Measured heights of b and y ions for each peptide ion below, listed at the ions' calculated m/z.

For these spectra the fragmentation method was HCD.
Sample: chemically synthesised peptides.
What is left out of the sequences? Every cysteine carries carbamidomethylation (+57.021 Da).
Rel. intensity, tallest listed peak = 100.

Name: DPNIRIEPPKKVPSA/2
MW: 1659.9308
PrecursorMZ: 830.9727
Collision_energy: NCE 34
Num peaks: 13
177.0870 17 y2
213.0870 8 b2
274.1397 100 y3
327.1299 9 b3
373.2082 9 y4
419.7245 16 b7^2+
440.2140 5 b4
468.2509 9 b8^2+
596.3151 9 b5
644.8723 7 b11^2+
694.4064 14 b12^2+
709.3992 4 b6
838.4418 47 b7

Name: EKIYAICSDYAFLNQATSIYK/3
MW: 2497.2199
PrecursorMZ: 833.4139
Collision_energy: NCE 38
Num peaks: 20
147.1128 51 y1
258.1448 31 b2
303.1683 4 b5^2+
310.1761 100 y2
371.2289 35 b3
423.2602 24 y3
510.2922 48 y4
534.2922 11 b4
605.3293 26 b5
611.3399 51 y5
682.3770 62 y6
718.4134 29 b6
810.4356 24 y7
924.4785 73 y8
1037.5626 31 y9
1080.5031 32 b9
1184.6310 13 y10
1243.5664 4 b10
1255.6681 5 y11
1314.6035 5 b11

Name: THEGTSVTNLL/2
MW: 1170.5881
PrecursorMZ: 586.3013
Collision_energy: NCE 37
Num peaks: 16
132.1019 23 y1
239.1139 79 b2
245.1860 38 y2
356.6667 3 b7^2+
359.2289 2 y3
368.1565 49 b3
407.1905 10 b8^2+
425.1779 16 b4
464.2120 5 b9^2+
520.7540 2 b10^2+
526.2256 34 b5
613.2576 83 b6
712.3260 62 b7
813.3737 33 b8
927.4166 100 b9
1040.5007 5 b10